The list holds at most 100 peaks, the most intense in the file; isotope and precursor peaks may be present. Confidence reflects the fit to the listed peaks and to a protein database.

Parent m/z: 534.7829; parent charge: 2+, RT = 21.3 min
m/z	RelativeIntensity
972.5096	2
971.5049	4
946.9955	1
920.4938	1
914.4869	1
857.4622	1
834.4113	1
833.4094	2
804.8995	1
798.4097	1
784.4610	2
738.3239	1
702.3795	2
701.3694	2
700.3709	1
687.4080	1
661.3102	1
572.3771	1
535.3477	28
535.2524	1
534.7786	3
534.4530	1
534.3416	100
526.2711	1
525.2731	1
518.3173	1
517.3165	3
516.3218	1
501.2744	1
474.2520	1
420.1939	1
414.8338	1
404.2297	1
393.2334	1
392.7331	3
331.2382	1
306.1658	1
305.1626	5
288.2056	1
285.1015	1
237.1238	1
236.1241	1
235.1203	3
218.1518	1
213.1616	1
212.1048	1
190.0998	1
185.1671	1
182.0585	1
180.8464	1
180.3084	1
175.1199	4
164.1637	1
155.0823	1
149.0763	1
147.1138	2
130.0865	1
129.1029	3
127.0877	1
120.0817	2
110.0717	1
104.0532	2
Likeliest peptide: PGGPNWELAK
Posterior probability: 0.99
Mods: none
Molecular formula: C49H73N13O14
Theoretical neutral mass: 1067.5400 Da
Precursor mass error: +10.5 ppm
Bonds covered: 6 of 9
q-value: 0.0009
Source protein: Ketol-acid reductoisomerase (NADP(+)) (ilvC, A0A4P6I1G9)
Order taken from the database: P4-E7
Peak assignments: y1 +K at 147.11 | y2 +A at 218.15 | y3 +L at 331.24 | y7 at 857.46 | y8 +G at 914.49 | y9 +G at 971.50 | b2 +PG at 155.08 | b3 +G at 212.10 | b7 at 738.32 | y1-H2O at 129.10 | y1-NH3 at 130.09 | b8-H2O at 833.41 | a2 at 127.09 | precursor++ at 534.78 | b8-H2O isotope at 834.41 | y9 isotope at 972.51

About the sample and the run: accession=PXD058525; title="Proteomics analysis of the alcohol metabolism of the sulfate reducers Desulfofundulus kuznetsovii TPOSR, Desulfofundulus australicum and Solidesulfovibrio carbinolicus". Sample details: material: cells; genotype: wild type; treatment: electron donor: ethanol; dose: 20 mM; medium: sulfate basal medium with cobalt and vitamin B12; time: mid-exponential phase. The digest was prepared with trypsin. Data were collected with HCD fragmentation on Orbitrap Exploris 480.